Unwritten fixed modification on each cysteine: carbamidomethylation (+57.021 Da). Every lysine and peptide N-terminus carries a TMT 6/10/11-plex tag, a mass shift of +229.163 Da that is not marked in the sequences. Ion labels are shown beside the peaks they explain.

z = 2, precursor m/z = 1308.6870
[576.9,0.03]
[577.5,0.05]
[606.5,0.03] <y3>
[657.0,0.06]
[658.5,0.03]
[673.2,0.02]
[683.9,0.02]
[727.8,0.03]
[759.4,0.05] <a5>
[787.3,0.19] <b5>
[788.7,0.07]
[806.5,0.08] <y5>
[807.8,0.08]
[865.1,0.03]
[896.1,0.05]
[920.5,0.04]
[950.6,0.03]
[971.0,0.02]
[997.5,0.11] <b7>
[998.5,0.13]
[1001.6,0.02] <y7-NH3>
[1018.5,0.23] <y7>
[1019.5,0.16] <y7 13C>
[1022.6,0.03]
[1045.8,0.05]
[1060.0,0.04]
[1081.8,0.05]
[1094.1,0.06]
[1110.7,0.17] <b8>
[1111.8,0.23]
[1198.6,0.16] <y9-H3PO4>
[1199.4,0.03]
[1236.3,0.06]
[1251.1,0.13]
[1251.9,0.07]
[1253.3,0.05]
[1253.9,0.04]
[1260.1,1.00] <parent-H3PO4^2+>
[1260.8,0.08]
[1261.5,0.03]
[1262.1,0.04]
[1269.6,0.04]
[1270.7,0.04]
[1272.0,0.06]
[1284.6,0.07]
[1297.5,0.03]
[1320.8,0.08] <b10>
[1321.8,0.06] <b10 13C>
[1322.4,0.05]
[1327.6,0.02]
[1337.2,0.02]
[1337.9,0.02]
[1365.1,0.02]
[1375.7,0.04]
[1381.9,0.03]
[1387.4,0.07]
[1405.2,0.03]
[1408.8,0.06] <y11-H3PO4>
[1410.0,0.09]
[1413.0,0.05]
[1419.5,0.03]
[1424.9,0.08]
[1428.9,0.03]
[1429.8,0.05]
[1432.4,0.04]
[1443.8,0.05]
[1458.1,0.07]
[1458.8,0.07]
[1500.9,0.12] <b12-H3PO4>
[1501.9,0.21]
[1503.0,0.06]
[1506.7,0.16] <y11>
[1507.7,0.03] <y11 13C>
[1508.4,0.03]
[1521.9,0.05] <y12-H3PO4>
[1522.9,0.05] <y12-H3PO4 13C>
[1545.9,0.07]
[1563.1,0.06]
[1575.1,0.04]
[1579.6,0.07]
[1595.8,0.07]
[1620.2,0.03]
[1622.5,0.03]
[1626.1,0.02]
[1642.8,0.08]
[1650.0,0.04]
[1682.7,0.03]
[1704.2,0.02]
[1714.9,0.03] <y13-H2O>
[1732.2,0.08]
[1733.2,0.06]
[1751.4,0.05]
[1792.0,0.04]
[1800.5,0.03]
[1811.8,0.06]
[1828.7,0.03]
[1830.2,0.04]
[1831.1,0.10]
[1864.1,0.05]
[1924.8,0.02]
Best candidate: MESPIPILPLPT[Phospho]PDAETEK 99%
Modified residues: phosphorylation on T12; Elemental formula: C109[13C]8H193N22[15N]2O38PS; Calculated monoisotopic mass: 2615.3575 Da; Error: +0.7 ppm; Neutral mass: 2615.359 Da

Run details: Sample from Mus musculus. Protease: trypsin. Spectra from Orbitrap Fusion, fragmentation method CID. Expect fragment mass errors of up to 0.5 m/z.